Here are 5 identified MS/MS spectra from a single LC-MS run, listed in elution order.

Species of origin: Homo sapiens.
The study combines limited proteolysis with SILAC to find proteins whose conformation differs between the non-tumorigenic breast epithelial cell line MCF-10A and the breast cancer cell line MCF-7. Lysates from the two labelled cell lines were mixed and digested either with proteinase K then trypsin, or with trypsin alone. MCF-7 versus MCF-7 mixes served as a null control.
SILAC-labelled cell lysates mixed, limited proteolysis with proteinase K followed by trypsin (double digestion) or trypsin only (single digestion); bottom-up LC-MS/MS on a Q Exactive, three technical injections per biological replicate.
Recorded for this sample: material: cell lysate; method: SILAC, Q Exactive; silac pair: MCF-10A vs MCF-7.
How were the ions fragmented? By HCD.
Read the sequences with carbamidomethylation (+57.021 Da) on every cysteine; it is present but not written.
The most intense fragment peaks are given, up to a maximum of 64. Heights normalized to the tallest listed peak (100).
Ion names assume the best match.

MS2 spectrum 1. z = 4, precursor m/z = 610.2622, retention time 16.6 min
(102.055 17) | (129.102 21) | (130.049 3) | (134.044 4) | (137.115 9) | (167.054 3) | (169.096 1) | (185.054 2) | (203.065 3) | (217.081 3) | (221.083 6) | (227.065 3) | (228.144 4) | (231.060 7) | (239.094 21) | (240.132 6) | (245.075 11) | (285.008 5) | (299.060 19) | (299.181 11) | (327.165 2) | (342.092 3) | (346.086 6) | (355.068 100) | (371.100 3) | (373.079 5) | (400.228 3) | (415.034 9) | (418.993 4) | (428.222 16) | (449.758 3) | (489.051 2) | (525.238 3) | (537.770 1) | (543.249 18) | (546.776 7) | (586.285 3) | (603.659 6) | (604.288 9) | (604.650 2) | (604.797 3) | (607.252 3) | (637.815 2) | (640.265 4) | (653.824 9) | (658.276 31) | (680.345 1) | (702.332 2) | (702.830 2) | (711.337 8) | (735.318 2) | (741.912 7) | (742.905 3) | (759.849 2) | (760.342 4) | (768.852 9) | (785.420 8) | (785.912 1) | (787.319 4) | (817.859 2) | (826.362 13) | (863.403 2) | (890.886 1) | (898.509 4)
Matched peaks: {"y1": 134.044, "y5": 607.252, "y6": 735.318, "y7": 863.403, "y9 2+": 546.776, "y10 2+": 604.288, "y11 2+": 653.824, "y12 2+": 711.337, "y13 2+": 768.852, "y14 2+": 826.362, "y15 2+": 890.886, "b2": 228.144, "b3": 299.181, "b4": 428.222, "b5": 543.249, "b6": 658.276, "b7": 787.319, "y2-H2O": 245.075, "y9-H2O 2+": 537.770, "y12-H2O 2+": 702.332, "y12-NH3 2+": 702.830, "y13-H2O 2+": 759.849, "y13-NH3 2+": 760.342, "b5-H2O": 525.238, "b6-H2O": 640.265, "a4": 400.228, "internal DDD": 346.086, "imm. E": 102.055}
Leading candidate: RAAEDDEDDDVDTKKQKTDED
Certainty: almost certain
Not ruled out: nothing close
Modifications: none
Error: -6.9 ppm
Share of listed intensity explained: 42%

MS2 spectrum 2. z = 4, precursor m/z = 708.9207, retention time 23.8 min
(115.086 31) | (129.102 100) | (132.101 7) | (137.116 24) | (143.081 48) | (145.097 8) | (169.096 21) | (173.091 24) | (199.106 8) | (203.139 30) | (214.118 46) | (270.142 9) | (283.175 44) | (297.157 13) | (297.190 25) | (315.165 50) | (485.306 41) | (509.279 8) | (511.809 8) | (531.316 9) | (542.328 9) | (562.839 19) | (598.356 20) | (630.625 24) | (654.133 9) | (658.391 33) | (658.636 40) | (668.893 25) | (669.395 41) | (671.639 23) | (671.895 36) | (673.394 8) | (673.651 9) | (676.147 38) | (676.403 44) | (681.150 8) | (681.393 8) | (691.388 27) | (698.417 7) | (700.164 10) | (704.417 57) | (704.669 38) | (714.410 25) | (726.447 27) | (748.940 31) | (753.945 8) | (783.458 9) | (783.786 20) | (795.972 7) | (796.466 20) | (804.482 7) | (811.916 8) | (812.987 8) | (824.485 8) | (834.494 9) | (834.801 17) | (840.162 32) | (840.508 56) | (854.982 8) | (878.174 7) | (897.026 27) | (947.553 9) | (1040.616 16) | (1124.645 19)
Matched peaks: {"y1": 132.101, "y2": 203.139, "y5": 485.306, "y8": 714.410, "y12 2+": 562.839, "y16 2+": 748.940, "y17 2+": 812.987, "y17 3+": 542.328, "y19 2+": 897.026, "y19 3+": 598.356, "y20 2+": 947.553, "y26 3+": 840.162, "b2": 143.081, "b3": 214.118, "b4": 315.165, "b11": 1040.616, "b14 2+": 668.893, "b15 2+": 704.417, "b16 2+": 753.945, "b17 2+": 804.482, "b25 3+": 783.458, "y9-H2O": 824.485, "b4-H2O": 297.157, "b11-H2O 2+": 511.809, "b17-NH3 2+": 795.972, "a2": 115.086, "p-NH3 4+": 704.669, "internal AT-CO": 145.097, "internal PA": 169.096, "internal AT": 173.091, "internal TP": 199.106, "internal ATP": 270.142, "internal PGK": 283.175, "internal PAK": 297.190, "b14 2+ isotope": 669.395, "b25 3+ isotope": 783.786}
Leading candidate: AAATPAKKTVTPAKAVTTPGKKGATPGKAL
Certainty: almost certain
Not ruled out: nothing close
Modifications: none
Error: -2.1 ppm
Share of listed intensity explained: 57%

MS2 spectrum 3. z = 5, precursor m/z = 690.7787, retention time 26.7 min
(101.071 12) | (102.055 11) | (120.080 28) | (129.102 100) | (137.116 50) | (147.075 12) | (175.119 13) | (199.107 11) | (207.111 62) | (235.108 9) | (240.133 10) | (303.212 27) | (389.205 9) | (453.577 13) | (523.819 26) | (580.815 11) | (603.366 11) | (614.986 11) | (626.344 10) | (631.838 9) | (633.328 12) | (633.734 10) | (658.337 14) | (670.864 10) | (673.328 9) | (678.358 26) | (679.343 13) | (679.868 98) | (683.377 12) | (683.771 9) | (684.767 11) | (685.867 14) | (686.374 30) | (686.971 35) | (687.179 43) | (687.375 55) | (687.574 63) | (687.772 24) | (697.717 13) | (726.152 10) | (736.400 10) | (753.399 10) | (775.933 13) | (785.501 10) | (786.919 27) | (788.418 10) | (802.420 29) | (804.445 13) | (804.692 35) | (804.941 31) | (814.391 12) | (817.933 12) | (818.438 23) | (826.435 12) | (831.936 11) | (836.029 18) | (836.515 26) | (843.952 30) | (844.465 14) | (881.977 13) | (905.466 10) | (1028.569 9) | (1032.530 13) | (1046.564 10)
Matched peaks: {"y1": 175.119, "y2": 303.212, "y8": 1032.530, "y9 2+": 580.815, "y11 2+": 679.868, "y11 3+": 453.577, "y12 2+": 736.400, "y13 2+": 786.919, "y14 2+": 843.952, "b2": 235.108, "b9 2+": 523.819, "b14 2+": 817.933, "b15 2+": 881.977, "b16 3+": 626.344, "b18 3+": 697.717, "y11-H2O 2+": 670.864, "a2": 207.111, "p-H2O 5+": 686.971, "p-NH3 5+": 687.179, "imm. Q": 101.071, "imm. E": 102.055, "imm. F": 120.080, "p-NH3 5+ isotope": 687.375, "p-NH3 5+ 2nd isotope": 687.574, "p-NH3 5+ 3rd isotope": 687.772, "b14 2+ isotope": 818.438}
Leading candidate: SFDKAKLKKTETQEKNTLPTKETIEQEKR isolated at M+1
Certainty: highly likely
Not ruled out: nothing close
Modifications: none
Share of listed intensity explained: 51%

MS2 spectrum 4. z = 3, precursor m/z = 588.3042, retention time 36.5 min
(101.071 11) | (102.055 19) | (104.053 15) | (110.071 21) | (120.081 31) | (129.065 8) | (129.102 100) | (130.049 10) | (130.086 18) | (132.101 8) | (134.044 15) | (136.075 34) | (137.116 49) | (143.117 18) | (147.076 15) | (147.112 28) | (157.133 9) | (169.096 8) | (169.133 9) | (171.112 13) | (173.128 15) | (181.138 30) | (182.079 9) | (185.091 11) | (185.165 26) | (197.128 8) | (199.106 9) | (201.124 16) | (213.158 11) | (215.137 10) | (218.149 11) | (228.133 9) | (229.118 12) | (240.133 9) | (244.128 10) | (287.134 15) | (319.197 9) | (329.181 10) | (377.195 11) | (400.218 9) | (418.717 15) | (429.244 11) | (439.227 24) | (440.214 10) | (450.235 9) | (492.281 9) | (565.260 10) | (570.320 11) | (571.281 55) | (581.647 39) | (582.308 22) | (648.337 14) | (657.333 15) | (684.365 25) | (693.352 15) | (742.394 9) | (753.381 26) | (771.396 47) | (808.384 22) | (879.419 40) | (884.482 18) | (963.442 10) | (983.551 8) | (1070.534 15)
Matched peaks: {"y1": 147.112, "y2": 218.149, "y3": 319.197, "y4": 450.235, "y5": 565.260, "y6": 693.352, "y7": 808.384, "y8": 879.419, "y8 2+": 440.214, "b5": 571.281, "b6": 684.365, "b7": 771.396, "b8": 884.482, "b10": 1070.534, "b12 2+": 657.333, "y1-H2O": 129.102, "y1-NH3": 130.086, "y2-NH3": 201.124, "b4-NH3": 439.227, "b7-H2O": 753.381, "b7-H2O 2+": 377.195, "internal DL": 229.118, "internal DK": 244.128, "imm. E": 102.055, "imm. M": 104.053}
Leading candidate: RLEGDLSLADKDMTAK
Certainty: almost certain
Not ruled out: nothing close
Modifications: none
Error: -1.3 ppm
Share of listed intensity explained: 49%

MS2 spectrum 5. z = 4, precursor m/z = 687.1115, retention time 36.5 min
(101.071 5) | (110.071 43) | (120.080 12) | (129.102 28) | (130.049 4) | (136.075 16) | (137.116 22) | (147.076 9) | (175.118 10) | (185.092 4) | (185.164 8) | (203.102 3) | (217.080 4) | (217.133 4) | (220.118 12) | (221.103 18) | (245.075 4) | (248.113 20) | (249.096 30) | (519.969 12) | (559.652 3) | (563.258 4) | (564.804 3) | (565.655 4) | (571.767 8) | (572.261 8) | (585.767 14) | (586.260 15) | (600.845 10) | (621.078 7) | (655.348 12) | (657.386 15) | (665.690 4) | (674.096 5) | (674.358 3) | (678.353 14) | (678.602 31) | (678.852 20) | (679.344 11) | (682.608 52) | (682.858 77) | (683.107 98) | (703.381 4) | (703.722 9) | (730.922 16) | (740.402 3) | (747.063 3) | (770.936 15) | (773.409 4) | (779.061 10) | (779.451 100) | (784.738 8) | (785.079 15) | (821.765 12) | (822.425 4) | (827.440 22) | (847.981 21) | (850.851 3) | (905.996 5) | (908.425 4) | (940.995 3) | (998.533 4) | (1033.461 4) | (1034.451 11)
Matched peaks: {"y1": 175.118, "y9 2+": 600.845, "y10 2+": 657.386, "y11 2+": 730.922, "y12 2+": 779.451, "y12 3+": 519.969, "y13 2+": 847.981, "y13 3+": 565.655, "y16 3+": 665.690, "y17 3+": 703.381, "y19 3+": 784.738, "y20 3+": 827.440, "y12-NH3 2+": 770.936, "b2-H2O": 248.113, "b2-NH3": 249.096, "b9-H2O": 1033.461, "b9-NH3": 1034.451, "b10-H2O 2+": 585.767, "b10-NH3 2+": 586.260, "a1": 101.071, "p-H2O 4+": 682.608, "p-NH3 4+": 682.858, "internal DE-CO": 217.080, "internal DE": 245.075, "imm. H": 110.071, "imm. F": 120.080, "imm. Y": 136.075, "p-NH3 4+ isotope": 683.107, "y19 3+ isotope": 785.079}
Leading candidate: QHKDELNADHPFIYIIRHNKTR
Certainty: highly likely
Not ruled out: nothing close
Modifications: none
Error: -3.3 ppm
Share of listed intensity explained: 68%